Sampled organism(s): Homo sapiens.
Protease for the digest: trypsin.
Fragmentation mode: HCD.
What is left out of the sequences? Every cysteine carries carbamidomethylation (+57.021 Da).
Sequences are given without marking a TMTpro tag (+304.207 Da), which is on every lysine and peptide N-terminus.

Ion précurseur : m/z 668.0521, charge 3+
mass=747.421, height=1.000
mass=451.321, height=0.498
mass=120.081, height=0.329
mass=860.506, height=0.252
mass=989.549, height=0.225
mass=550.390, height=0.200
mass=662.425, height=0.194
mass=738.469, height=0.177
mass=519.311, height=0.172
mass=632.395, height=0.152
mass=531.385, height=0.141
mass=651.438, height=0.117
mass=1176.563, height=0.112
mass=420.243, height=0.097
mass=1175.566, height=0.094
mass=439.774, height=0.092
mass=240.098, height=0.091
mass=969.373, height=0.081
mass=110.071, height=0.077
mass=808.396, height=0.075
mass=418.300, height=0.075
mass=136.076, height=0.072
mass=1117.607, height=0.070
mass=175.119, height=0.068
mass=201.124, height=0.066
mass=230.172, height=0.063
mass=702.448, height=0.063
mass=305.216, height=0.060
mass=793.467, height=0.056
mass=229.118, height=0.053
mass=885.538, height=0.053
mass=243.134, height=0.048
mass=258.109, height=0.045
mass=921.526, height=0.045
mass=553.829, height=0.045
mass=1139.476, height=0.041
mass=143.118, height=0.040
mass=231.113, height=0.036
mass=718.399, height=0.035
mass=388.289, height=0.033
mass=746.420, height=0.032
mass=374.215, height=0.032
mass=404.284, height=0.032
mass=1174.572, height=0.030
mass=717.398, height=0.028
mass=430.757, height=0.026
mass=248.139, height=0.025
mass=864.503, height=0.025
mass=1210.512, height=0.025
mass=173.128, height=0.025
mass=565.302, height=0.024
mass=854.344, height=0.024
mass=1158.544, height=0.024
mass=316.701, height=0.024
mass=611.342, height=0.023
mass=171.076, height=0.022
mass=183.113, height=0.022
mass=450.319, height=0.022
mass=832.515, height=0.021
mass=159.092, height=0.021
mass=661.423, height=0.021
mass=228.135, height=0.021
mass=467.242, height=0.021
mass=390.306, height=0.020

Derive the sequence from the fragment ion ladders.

Taking the precursor at m/z 668.0521 with its charge of 3+, we get a neutral mass of 2001.134 Da.

Starting from water plus a proton (19.018), the y series reads from the C-terminus:
y1 451.321: +432.303 = K(+304.21)
y2 550.390: +99.069 = V
y3 651.438: +101.048 = T
y4 738.469: +87.031 = S
y5 885.538: +147.069 = F
From the last y ion up to MH+: 1116.60 = residues not identified by this step

b ladder (N-terminus first), start = proton (1.007):
b1 420.243: +419.236 = D with the terminal +304.21
b2 519.311: +99.068 = V
b3 632.395: +113.084 = L/I
b4 747.421: +115.026 = D
b5 860.506: +113.085 = L/I
b6 989.549: +129.043 = E
b7 1117.607: +128.058 = Q

Answer: the peptide is DVLDIEQFSTVK, with calculated mass 2001.128 Da. The masses do not tell L from I, so that choice is not read from the ladders.

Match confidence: 99%
Peak annotations: 451.321 y1 | 550.390 y2 | 651.438 y3 | 738.469 y4 | 885.538 y5 | 420.243 b1 | 519.311 b2 | 632.395 b3 | 747.421 b4 | 860.506 b5 | 989.549 b6 | 1117.607 b7 | 832.515 a5 | 173.128 internal TV-CO | 183.113 internal TV-H2O | 201.124 internal TV | 229.118 internal LD | 240.098 internal EQ-H2O | 243.134 internal IE | 258.109 internal EQ | 120.081 imm. F | 305.216 tag ion